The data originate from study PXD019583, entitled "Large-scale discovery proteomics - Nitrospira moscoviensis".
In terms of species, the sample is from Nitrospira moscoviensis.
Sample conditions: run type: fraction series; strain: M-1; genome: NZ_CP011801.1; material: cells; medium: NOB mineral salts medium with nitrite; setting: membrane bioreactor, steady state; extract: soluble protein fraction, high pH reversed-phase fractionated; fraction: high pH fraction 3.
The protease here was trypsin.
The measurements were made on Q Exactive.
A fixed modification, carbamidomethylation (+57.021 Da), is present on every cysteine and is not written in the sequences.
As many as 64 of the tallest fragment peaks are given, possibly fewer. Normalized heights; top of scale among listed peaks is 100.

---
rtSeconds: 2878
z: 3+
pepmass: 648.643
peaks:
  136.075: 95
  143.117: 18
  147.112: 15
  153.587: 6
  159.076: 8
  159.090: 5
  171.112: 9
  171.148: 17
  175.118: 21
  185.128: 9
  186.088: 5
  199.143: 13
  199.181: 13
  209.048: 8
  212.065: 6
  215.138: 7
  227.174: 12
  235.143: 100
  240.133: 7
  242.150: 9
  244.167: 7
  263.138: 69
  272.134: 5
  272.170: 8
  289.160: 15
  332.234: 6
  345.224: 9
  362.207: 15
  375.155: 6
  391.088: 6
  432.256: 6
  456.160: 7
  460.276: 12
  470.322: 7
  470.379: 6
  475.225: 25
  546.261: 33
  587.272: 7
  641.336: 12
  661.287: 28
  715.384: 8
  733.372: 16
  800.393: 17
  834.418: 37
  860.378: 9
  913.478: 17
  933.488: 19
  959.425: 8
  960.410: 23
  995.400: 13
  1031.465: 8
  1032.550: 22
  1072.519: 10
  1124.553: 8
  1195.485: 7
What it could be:
1. YPGTPAVGGLAGGGQDAGENR (prob. 0.90)
Mods: none | Molecular formula: C81H126N26O30 | Monoisotopic mass: 1942.9133 Da | Intensity explained: 34% | Bonds covered: 9 of 20 | From protein: FIST C-domain domain-containing protein (NITMOv2_0239, A0A0K2G6V2) | Observed mass: 1942.907 Da | Order taken from the database: Y1-A6, V7-G9, G12-Q15, G18-E19
Explained peaks:
- 175.118: y1
- 289.160: y2
- 475.225: y4
- 546.261: y5
- 661.287: y6
- 960.410: y10
- 587.272: b6
- 800.393: b9
- 913.478: b10
- 272.134: y2-NH3
- 186.088: AGG internal
- 242.150: GLA internal
- 136.075: immonium Y